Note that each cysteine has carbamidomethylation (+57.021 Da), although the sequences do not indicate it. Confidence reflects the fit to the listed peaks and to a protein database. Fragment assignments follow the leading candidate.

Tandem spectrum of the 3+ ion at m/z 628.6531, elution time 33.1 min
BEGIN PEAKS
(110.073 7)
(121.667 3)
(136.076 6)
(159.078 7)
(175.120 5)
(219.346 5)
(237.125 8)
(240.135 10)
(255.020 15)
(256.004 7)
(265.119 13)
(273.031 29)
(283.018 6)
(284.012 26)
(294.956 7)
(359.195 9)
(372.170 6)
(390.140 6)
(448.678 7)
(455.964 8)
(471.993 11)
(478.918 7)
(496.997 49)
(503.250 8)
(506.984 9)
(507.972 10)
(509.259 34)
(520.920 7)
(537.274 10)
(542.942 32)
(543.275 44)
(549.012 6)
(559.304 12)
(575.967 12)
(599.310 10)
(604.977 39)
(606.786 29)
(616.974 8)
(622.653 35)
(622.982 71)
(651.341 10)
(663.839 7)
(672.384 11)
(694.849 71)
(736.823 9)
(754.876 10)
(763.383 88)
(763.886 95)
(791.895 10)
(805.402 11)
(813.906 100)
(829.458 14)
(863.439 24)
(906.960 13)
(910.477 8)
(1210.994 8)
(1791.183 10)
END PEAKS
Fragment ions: 175.120 y1; 559.304 y4; 672.384 y5; 651.341 y10^2; 694.849 y11^2; 763.383 y12^2; 813.906 y13^2; 542.942 y13^3; 863.439 y14^2; 575.967 y14^3; 906.960 y15^2; 604.977 y15^3; 159.078 b2; 359.195 b4; 606.786 b11^2; 754.876 y12-NH3^2; 805.402 y13-NH3^2; 240.135 b3-H2O; 622.653 prec-H2O^3; 622.982 prec-NH3^3; 110.073 immonium H; 543.275 y13^3 isotope; 763.886 y12^2 isotope
Best candidate: ASVTHSNRETEIWTPR (99%)
Calculated mass: 1882.9286 Da | Mass error: +4.7 ppm | Backbone bonds with an ion: 9 of 15 | Source protein: SLAM family member 6 (SLAMF6, Q96DU3) | Precursor neutral mass: 1882.937 Da | Order taken from the database: N7-E11, W13-P15

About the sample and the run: The sample analysed here came from Homo sapiens. Fragmentation was carried out by HCD.